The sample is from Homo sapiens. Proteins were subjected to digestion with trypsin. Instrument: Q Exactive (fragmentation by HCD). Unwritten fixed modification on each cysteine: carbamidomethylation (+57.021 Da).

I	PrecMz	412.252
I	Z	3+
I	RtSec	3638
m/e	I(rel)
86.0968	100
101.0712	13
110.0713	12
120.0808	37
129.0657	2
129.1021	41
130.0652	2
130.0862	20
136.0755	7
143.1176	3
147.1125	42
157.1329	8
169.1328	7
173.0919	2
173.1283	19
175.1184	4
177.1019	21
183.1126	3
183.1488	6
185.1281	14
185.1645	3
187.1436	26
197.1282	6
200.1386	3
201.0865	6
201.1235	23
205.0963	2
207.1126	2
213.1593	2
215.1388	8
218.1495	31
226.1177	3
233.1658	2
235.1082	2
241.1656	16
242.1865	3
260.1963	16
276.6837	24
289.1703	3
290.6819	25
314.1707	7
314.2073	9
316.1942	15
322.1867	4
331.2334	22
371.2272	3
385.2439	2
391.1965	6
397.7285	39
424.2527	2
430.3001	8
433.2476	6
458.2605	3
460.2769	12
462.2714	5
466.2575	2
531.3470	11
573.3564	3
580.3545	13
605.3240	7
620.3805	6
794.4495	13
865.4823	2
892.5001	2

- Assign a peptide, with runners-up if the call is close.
  - TLKDFVTVLAK: 0.99

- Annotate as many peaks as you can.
  - immonium L/I, 86.0968
- immonium F, 120.0808
- y1-H2O, 129.1021
- y1-NH3, 130.0862
- y1, 147.1125
- internal LA-CO, 157.1329
- internal LA, 185.1281
- internal VL-CO, 185.1645
- a2, 187.1436
- b2-H2O, 197.1282
- y2-H2O, 200.1386
- y2-NH3, 201.1235
- internal VL, 213.1593
- b2, 215.1388
- y2, 218.1495
- internal LK, 242.1865
- y3-NH3, 314.2073
- y3, 331.2334
- internal TVLA, 385.2439
- internal KDF, 391.1965
- y4, 430.3001
- b4, 458.2605
- y5, 531.3470
- b5, 605.3240

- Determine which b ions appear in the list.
  b2, b4 and b5.

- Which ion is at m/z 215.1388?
  m/z 215.1388 is assigned as b2, that is, the first 2 residues (TL), charge 1+.

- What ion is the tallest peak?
  The peak at m/z 86.0968 is the ion immonium L/I, which here means the immonium ion of leucine or isoleucine.